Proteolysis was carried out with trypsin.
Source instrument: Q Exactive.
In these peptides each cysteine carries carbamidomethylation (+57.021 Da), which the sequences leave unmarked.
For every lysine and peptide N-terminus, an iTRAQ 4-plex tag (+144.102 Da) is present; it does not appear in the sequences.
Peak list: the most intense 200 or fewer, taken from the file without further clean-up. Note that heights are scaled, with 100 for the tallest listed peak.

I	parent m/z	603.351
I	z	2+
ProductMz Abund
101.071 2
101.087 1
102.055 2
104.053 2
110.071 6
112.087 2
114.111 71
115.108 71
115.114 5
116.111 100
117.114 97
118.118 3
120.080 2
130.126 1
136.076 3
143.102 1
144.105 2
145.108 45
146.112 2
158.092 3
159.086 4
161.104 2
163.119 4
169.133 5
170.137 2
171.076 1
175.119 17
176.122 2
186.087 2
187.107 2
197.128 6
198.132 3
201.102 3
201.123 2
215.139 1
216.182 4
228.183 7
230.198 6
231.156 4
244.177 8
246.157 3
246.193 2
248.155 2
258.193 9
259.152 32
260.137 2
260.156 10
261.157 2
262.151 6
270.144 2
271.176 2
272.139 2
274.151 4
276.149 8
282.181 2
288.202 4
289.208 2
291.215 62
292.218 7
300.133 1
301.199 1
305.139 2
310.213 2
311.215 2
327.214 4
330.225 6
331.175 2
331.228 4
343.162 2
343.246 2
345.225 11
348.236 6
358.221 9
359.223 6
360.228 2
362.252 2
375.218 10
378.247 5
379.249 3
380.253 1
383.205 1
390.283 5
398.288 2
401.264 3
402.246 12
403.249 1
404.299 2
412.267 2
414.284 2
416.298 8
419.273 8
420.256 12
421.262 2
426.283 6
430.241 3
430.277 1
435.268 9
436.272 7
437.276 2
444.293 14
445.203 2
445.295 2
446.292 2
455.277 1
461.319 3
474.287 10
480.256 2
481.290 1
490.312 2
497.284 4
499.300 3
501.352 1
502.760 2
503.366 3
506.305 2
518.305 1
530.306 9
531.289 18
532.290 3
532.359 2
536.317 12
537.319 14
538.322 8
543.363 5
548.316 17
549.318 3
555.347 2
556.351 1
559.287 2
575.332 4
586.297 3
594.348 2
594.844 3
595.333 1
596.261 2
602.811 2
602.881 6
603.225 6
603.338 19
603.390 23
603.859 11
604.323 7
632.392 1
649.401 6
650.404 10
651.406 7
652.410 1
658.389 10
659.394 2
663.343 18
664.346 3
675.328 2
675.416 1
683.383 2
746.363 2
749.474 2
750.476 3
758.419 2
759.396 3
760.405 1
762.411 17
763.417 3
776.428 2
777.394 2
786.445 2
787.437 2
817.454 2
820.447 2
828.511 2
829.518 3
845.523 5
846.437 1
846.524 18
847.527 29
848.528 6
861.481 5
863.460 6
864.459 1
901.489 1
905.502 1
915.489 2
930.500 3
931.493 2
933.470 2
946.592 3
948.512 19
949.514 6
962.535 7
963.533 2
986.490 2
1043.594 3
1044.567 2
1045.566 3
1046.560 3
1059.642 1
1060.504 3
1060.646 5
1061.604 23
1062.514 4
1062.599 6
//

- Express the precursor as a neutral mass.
  1204.687 Da, the result of (m/z minus 1.00728) times 2.

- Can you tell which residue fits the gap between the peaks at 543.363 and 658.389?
  The gap comes to 115.026. The residue that fits is aspartate (D), residue mass 115.027.

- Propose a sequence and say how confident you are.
  LSVVDQEK
Chance of being right: 0.99

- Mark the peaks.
  reporter: 116.111
reporter: 117.114
reporter: 114.111
reporter: 115.108
y(1): 291.215
whole tag: 145.108
y(7): 948.512
y(3)-NH3: 531.289
y(4): 663.343
y(5): 762.411
y(3): 548.316
b(3): 444.293
y(2): 420.256
y(2)-H2O: 402.246
b(2): 345.225
b(5): 658.389
b(1): 258.193
y(3)-H2O: 530.306
a(3): 416.298
y(1) isotope: 292.218
y(7) isotope: 949.514
a(1): 230.198
b(3)-H2O: 426.283
y(6): 861.481
reporter: 115.114
b(4): 543.363
b(2)-H2O: 327.214
y(3)-NH3 isotope: 532.290
reporter isotope: 118.118
y(5) isotope: 763.417
y(3) isotope: 549.318
y(7)-H2O: 930.500
y(4) isotope: 664.346
precursor-NH3^2+: 594.844
b(7): 915.489
b(5) isotope: 659.394
precursor-H2O^2+: 594.348
y(2) isotope: 421.262
b(3) isotope: 445.295
imm. E: 102.055
int(VDQ): 343.162
b(6): 786.445
imm. Q: 101.071
whole tag isotope: 146.112
y(2)-H2O isotope: 403.249